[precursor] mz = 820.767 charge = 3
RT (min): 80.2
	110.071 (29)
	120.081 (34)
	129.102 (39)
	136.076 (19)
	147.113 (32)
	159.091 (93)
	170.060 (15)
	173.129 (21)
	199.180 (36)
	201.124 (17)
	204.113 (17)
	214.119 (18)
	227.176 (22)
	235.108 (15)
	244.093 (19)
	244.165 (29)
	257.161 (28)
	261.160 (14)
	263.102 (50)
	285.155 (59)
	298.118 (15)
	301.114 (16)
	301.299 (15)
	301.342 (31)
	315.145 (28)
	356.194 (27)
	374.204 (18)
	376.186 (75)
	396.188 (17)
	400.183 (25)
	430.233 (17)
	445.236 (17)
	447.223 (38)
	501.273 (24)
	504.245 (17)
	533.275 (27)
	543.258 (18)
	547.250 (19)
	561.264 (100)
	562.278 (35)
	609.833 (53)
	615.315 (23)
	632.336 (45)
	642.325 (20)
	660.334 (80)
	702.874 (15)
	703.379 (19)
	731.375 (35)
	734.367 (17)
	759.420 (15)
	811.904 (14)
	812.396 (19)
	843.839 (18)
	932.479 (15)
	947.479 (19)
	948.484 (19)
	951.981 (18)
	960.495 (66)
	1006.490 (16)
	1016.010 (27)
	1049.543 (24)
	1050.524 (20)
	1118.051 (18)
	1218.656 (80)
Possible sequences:
1) ILWQGTEDLSVPGVEHEARVPK (90%)
Modifications: none; Chemical formula: C110H174N30O34; Monoisotopic mass: 2459.2809 Da; Backbone bonds with an ion: 7 of 21; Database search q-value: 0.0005; Taxon: Mus musculus; Residues whose order the peaks leave open: W3-Q4, G5-D8, S10-V11, P12-V20
Peak annotations: 159.091 -> immonium W | 1218.656 -> y11+ | 960.495 -> y18++ | 609.833 -> y11++ | 129.102 -> y1-H2O+ | 199.180 -> a2+ | 147.113 -> y1+ | 110.071 -> immonium H | 244.165 -> y2+ | 1016.010 -> y19-NH3++ | 227.176 -> b2+ | 1050.524 -> b19-H2O++ | 703.379 -> y13++ isotope | 948.484 -> y8-NH3+ | 951.981 -> y18-NH3++ | 702.874 -> y13++ | 759.420 -> y14++

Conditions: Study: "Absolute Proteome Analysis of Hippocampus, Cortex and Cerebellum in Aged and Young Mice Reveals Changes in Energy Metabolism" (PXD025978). Sample origin: Mus musculus. Conditions of this sample: strain: C57BL/10J; extract: SDS lysate, MED FASP LysC and trypsin digest. The digest was prepared with trypsin. MS2 spectra: HCD, acquired on Q Exactive HF.